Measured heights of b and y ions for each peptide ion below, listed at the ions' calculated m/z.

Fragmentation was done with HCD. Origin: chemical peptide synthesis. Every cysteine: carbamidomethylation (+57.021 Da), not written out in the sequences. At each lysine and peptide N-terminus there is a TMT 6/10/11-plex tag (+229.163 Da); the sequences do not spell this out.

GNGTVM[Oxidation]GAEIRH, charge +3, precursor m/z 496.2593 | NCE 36
156.0768 25 y1+
213.1346 1 y3++
277.6559 2 y4++
287.1917 3 b1+
312.1779 8 y2+
313.1745 5 y5++
341.6852 6 y6++
401.2346 9 b2+
415.2029 11 y7++
425.2619 28 y3+
458.2561 24 b3+
464.7371 2 y8++
554.3045 26 y4+
559.3038 100 b4+
625.3416 15 y5+
658.3721 55 b5+
666.3506 3 b11++
682.3631 77 y6+
805.4075 2 b6+
829.3985 20 y7+
862.4290 2 b7+
928.4669 1 y8+

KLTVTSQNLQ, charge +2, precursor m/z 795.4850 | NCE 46
147.0764 51 y1+
260.1605 9 y2+
501.3416 45 b5++
544.8576 16 b6++
587.4281 100 b1+
608.8869 10 b7++
665.9084 5 b8++
700.5121 40 b2+
801.5599 45 b3+
900.6282 23 b4+
1001.6760 12 b5+
1088.7080 9 b6+

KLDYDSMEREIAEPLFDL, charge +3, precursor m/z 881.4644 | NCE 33
132.1019 10 y1+
247.1288 28 y2+
294.2177 2 b1++
350.7597 2 b2++
394.1973 12 y3+
408.2732 49 b3++
489.8049 3 b4++
547.3184 31 b5++
587.4281 5 b1+
590.8344 4 b6++
604.3341 27 y5+
656.3546 2 b7++
720.8759 3 b8++
798.9265 3 b9++
815.5391 14 b3+
863.4478 9 b10++
919.9897 13 b11++
955.5083 19 b12++
1020.0296 100 b13++
1068.5560 13 b14++
1093.6294 12 b5+
1125.0980 62 b15++
1198.6322 10 b16++
1256.1458 10 b17++

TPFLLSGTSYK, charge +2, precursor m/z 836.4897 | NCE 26
331.2179 100 b1+
376.2757 18 y1+
539.3391 10 y2+
575.3391 10 b3+
626.3711 12 y3+
671.3844 20 y10++
688.4232 23 b4+
727.4188 7 y4+
784.4402 21 y5+
801.5072 24 b5+
871.4723 45 y6+
888.5392 10 b6+
945.5607 3 b7+
984.5563 24 y7+
1046.6084 4 b8+
1097.6404 9 y8+
1133.6404 3 b9+
1244.7089 2 y9+
1296.7037 3 b10+
1341.7616 65 y10+

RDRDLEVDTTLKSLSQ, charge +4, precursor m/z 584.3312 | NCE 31
147.0764 37 y1+
234.1084 59 y2+
329.2033 1 b3++
347.1925 2 y3+
386.2713 3 b1+
386.7168 9 b4++
410.2209 11 b8+++
434.2245 3 y4+
443.9035 5 b9+++
477.5861 5 b10+++
501.2982 4 b2+
507.7801 4 b6++
515.2808 2 b11+++
557.3143 2 b7++
614.8278 30 b8++
634.3668 91 b12+++
663.3774 75 b13+++
665.3516 7 b9++
701.0721 100 b14+++
715.8755 14 b10++
725.4036 1 y11++
730.0828 52 b15+++
772.4263 4 b4+
791.4824 8 y5+
904.5665 3 y6+

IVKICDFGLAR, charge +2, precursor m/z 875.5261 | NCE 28
175.1190 18 y1+
246.1561 3 y2+
343.2543 16 b1+
442.3227 8 b2+
563.3300 100 y5+
594.3647 5 b6++
654.8684 5 y9++
678.3569 3 y6+
696.4097 2 b8++
704.4026 12 y10++
752.9517 9 b9++
788.4703 9 b10++
799.5806 10 b3+
838.3876 5 y7+
912.6647 5 b4+
951.4717 6 y8+
1187.7223 50 b6+
1308.7296 4 y9+
1407.7980 7 y10+
1575.9333 4 b10+

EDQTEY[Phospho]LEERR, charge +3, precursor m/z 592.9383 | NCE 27
166.1137 100 y2++
175.1190 34 y1+
230.6350 45 y3++
295.1562 14 y4++
331.2201 6 y2+
351.6983 23 y5++
473.2131 21 y6++
474.2397 37 b2+
602.2983 17 b3+
652.2875 25 y9++
703.3460 11 b4+
709.8010 9 y10++
801.8480 16 b10++
832.3886 14 b5+
945.4189 7 y6+
1075.4182 12 b6+
1446.5875 9 b9+

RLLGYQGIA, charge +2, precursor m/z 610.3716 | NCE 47
203.1390 21 y2+
335.2341 61 b4++
386.2713 86 b1+
416.7657 45 b5++
480.7950 100 b6++
499.3554 13 b2+
509.3058 35 b7++
612.4395 17 b3+
669.4609 68 b4+
832.5242 70 b5+
960.5828 39 b6+
1017.6043 35 b7+

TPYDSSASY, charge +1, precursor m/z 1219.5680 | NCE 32
269.1132 2 y2+
331.2179 88 b1+
428.2707 1 b2+
591.3340 16 b3+
629.2413 1 y6+
706.3609 100 b4+
793.3929 18 b5+
880.4250 24 b6+
889.3574 21 y8+
951.4621 18 b7+
1038.4941 11 b8+

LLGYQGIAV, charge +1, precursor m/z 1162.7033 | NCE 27
343.2543 20 b1+
456.3383 37 b2+
487.2875 2 y5+
513.3598 18 b3+
650.3508 1 y6+
676.4232 38 b4+
804.4817 55 b5+
820.4564 6 y8+
861.5032 42 b6+
974.5872 100 b7+
1045.6244 57 b8+